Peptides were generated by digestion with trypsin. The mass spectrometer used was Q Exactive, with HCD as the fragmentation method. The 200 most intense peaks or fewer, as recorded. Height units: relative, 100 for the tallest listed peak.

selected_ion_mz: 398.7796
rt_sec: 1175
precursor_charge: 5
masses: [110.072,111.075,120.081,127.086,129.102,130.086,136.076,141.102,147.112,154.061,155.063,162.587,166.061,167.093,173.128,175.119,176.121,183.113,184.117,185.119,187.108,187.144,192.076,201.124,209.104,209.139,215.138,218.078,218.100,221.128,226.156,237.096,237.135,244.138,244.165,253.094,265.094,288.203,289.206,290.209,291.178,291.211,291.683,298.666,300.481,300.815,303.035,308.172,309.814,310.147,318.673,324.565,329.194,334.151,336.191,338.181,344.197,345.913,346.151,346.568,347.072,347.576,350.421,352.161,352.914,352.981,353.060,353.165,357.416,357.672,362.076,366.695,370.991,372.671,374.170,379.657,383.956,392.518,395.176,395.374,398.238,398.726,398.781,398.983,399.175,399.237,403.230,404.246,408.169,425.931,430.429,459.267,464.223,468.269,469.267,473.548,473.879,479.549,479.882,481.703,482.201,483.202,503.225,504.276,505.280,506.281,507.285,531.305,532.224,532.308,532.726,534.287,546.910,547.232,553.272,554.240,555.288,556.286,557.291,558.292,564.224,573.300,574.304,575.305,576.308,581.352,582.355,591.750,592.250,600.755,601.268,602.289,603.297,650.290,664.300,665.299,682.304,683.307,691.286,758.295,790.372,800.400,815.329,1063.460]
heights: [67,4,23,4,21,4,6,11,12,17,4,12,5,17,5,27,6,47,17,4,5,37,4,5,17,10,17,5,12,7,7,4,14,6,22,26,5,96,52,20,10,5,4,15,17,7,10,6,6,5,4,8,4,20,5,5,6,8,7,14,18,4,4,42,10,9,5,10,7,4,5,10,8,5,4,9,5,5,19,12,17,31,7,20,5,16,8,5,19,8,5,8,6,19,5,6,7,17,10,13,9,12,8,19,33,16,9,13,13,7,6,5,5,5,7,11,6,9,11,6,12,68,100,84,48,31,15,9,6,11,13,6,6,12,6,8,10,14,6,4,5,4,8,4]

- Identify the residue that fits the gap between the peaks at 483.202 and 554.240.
  Between the peaks lies a gap of 71.038, matching alanine (A), for which the residue mass is 71.037.

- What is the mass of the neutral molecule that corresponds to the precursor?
  The neutral mass is 1988.862 Da, from (m/z − 1.00728) × 5.

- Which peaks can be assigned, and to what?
  147.11 = y1+, 244.17 = y2+, 564.22 = y4+, 758.30 = y5+, 379.66 = y5++, 815.33 = y6+, 408.17 = y6++, 481.70 = y7++, 1063.46 = y8+, 532.22 = y8++, 600.76 = y9++, 650.29 = y10++, 479.55 = y11+++, 503.23 = y12+++, 546.91 = y13+++, 253.09 = b2+, 352.16 = b3+, 483.20 = b4+, 554.24 = b5+, 346.15 = b6++, 790.37 = b7+, 464.22 = b8++, 309.81 = b8+++, 392.52 = b10+++, 129.10 = y1-H2O+, 130.09 = y1-NH3+, 226.16 = y2-H2O+, 591.75 = y9-H2O++, 334.15 = b3-H2O+, 395.18 = p-H2O^5, 395.37 = p-NH3^5, 398.78 = p^5, 308.17 = int(AHV), 338.18 = int(VHT), 399.18 = int(FGH[Carbamidomethyl]), 110.07 = Imm-H, 120.08 = Imm-F, 111.08 = Imm-H isotope, 310.15 = b8+++ isotope, 479.88 = y11+++ isotope, 482.20 = y7++ isotope, 532.73 = y8++ isotope, 592.25 = y9-H2O++ isotope

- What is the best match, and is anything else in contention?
  HDVMAHVHTFGH[Carbamidomethyl]C[Carbamidomethyl]C[Carbamidomethyl]PK
Probability: 0.90

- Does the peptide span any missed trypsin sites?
  None.

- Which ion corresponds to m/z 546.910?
  You are looking at y13+++ at m/z 546.910, which corresponds to the last 13 residues (MAHVHTFGHCCPK), charge 3+.

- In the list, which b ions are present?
  b2, b3, b4, b5, b6, b7, b8 and b10.